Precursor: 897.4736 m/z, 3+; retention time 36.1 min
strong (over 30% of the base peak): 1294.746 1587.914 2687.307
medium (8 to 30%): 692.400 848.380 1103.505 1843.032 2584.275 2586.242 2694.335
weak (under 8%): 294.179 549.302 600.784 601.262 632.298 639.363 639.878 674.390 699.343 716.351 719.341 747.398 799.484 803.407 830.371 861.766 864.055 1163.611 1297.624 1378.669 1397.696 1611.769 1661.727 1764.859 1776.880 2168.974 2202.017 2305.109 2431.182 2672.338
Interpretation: TQLW[+31.9898]ASEPGTPPVPTSLPSQNPILK
Est. probability: 35%
Could also be: none of these (65%)
Observed mass: 2689.399 Da
Fragment assignments: internal PGTPPV 549.302; b5+ 632.298; y12-NH3++ 639.363; b6+ 719.341; b7-H2O+ 830.371; b7+ 848.380; b10+ 1103.505; y12+ 1294.746; b12+ 1297.624; b13-H2O+ 1378.669; y15+ 1587.914; b17-H2O+ 1776.880; y18+ 1843.032; b23+ 2431.182

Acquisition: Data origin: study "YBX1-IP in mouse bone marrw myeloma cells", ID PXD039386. Species of origin: Mus musculus. Proteins interacting with YBX1 were immunoprecipitated from total lysate of mouse bone marrow myeloma cells using a YBX1 antibody and identified by mass spectrometry. The protease used was trypsin. Fragmentation: CID; instrument: Q Exactive HF.